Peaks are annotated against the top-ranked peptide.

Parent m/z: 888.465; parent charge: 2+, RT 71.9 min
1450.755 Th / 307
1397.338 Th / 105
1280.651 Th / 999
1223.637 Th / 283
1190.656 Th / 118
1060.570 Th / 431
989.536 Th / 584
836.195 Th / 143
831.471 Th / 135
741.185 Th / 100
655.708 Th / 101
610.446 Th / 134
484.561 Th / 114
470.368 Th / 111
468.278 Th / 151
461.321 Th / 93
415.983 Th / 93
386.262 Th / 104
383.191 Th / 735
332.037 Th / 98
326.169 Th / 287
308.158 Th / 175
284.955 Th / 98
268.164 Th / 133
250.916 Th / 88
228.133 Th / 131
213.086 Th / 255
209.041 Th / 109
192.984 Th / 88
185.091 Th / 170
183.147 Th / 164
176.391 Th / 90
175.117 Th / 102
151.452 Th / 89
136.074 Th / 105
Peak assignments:
175.117	y1
831.471	y8
989.536	y10
1060.570	y11
1223.637	y12
1280.651	y13
1450.755	y15
213.086	b2
326.169	b3
383.191	b4
308.158	b3-H2O
185.091	a2
228.133	internal VQ
268.164	internal PLG
136.074	immonium Y
Putative peptide: DPLGIGYAGTGVQTSLAR [99%]
Chemical formula: C77H126N22O26
Explained intensity: 69%
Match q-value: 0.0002
Organism: Nitrospira moscoviensis
Precursor neutral mass: 1774.915 Da
Order taken from the database: D1-P2, G9-T10, G11-A17

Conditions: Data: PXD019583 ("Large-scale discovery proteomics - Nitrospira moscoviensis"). The sample comes from Nitrospira moscoviensis. Conditions of this sample: run type: fraction series; strain: M-1; genome: NZ_CP011801.1; material: cells; medium: NOB mineral salts medium with nitrite; setting: membrane bioreactor, steady state; extract: soluble protein fraction, high pH reversed-phase fractionated; fraction: high pH fraction 5. Digestion of the proteins employed trypsin. The mass spectrometer was Q Exactive.